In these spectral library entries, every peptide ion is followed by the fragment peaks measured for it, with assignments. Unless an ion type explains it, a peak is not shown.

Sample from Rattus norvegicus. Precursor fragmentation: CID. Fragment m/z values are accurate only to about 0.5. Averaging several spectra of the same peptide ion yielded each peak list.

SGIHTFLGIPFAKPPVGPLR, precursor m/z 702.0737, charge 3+
368.20 115 y3-NH3 or y7²⁺
395.17 54 b4
442.27 13 y4
478.20 13 b5-H2O
496.23 50 b5
589.83 135 y11²⁺
625.27 38 b6-H2O
638.37 108 y6
643.30 42 b6
718.37 23 y7-NH3
735.40 999 y7
756.33 79 b7
804.93 68 y15²⁺
813.40 199 b8
855.47 131 y16²⁺
863.47 88 y8
898.43 81 a9
908.47 80 b9-H2O
926.43 549 b9
934.50 79 y9
1081.57 39 y10
1170.57 79 b11
1178.63 154 y11
1223.53 41 b12-H2O
1241.57 183 b12
1369.67 61 b13
Match confidence: 0.99

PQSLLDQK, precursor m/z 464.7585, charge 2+
86.10 732 L/I immonium
129.10 340 y1-H2O
147.10 220 y1
198.13 285 a2
226.13 749 b2
257.17 580 y2-H2O
258.13 999 y2-NH3
275.17 477 y2
313.17 337 b3
352.20 167 y6²⁺
390.20 279 y3
398.20 107 a4
408.20 167 b4-H2O
426.20 177 b4
503.27 228 y4
539.27 197 b5
616.37 108 y5
654.37 258 b6
655.37 92 b6 iso1
703.40 536 y6
704.40 194 y6 iso1
814.40 237 y7-NH3
831.47 133 y7
Match confidence: 0.99